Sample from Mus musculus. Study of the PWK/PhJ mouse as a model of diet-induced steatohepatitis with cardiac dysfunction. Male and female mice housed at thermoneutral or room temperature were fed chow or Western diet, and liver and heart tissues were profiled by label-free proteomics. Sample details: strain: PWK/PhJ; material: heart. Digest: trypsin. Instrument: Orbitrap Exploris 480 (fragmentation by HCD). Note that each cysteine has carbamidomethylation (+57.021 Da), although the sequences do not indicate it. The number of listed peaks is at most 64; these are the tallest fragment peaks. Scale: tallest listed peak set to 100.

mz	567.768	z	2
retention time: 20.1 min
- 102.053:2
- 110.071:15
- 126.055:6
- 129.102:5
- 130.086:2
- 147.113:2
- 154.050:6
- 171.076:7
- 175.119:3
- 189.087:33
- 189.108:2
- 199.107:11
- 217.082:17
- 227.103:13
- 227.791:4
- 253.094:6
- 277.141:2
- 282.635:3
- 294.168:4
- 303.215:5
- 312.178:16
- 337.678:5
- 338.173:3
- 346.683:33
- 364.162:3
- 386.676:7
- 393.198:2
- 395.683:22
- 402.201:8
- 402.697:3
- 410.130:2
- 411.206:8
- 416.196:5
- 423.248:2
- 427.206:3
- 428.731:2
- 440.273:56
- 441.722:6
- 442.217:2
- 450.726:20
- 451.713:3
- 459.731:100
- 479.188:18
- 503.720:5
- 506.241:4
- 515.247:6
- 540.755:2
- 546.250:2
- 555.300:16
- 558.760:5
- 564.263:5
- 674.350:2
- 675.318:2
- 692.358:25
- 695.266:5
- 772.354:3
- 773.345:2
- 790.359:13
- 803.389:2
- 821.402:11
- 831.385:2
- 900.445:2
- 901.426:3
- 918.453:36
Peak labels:
- 147.113: y1 +K
- 303.215: y2 +R
- 440.273: y3 +H
- 555.300: y4 +D
- 692.358: y5 +H
- 346.683: y5++
- 821.402: y6 +E
- 411.206: y6++
- 918.453: y7 +P
- 459.731: y7++
- 217.082: b2 +SE
- 695.266: b6
- 129.102: y1-H2O
- 130.086: y1-NH3
- 423.248: y3-NH3
- 674.350: y5-H2O
- 337.678: y5-H2O++
- 338.173: y5-NH3++
- 803.389: y6-H2O
- 402.201: y6-H2O++
- 900.445: y7-H2O
- 901.426: y7-NH3
- 450.726: y7-H2O++
- 515.247: y8-H2O++
- 189.087: a2
- 558.760: precursor-H2O++
- 199.107: int(EP-CO)
- 227.103: int(EP)
- 253.094: int(HD)
- 294.168: int(HR)
- 364.162: int(PEH)
- 479.188: int(PEHD)
- 546.250: int(HDHR)
- 772.354: int(PEHDHR)
- 110.071: immonium H
Assignment: SEPEHDHRK
Confidence: high
Chemical formula: C46H71N17O17
Monoisotopic mass: 1133.5214 Da
Matched intensity: 77%
Bond coverage: 7 of 8
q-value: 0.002
From protein: Cytochrome c1, heme protein, mitochondrial (Cyc1, Q9D0M3)
Termini: one end was not made by the enzyme
Residues whose order the peaks leave open: S1-E2